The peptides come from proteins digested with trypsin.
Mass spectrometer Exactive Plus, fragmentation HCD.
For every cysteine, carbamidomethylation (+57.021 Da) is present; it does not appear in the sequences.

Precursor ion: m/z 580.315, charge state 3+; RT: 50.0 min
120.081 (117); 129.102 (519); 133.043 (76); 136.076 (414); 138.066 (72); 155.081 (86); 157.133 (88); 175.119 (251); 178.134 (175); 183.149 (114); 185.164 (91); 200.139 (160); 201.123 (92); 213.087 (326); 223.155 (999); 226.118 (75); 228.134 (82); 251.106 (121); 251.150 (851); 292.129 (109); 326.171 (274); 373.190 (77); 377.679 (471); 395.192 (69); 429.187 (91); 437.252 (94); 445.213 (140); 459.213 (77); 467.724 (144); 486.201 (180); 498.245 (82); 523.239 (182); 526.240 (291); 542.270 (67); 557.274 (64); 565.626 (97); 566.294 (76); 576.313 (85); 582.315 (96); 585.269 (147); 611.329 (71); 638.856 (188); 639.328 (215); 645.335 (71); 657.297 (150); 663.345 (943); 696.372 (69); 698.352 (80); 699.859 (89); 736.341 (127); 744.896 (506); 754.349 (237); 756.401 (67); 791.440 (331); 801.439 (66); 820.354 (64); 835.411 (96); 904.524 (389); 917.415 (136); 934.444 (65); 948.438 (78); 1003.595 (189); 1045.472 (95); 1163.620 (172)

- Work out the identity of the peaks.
  175.119 y1, 437.252 y3, 566.294 y4, 663.345 y5, 791.440 y6, 904.524 y7, 1003.595 y8, 1163.620 y9, 582.315 y9²⁺, 638.856 y10²⁺, 696.372 y11²⁺, 744.896 y12²⁺, 801.439 y13²⁺, 251.150 b2, 576.313 b5, 736.341 b6, 835.411 b7, 645.335 y5-H2O, 223.155 a2, 213.087 internal PD, 326.171 internal LPD, 373.190 internal ICV, 486.201 internal PDIC, 585.269 internal PDICV, 698.352 internal PDICVL, 133.043 imm(C(cam)), 136.076 imm(Y)

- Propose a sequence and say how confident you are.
  1. HLPDICVLKPEVYR [99%]

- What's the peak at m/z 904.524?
  m/z 904.524 corresponds to y7, i.e. the last 7 residues (LKPEVYR), charge 1+.

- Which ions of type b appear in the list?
  b2, b5, b6 and b7.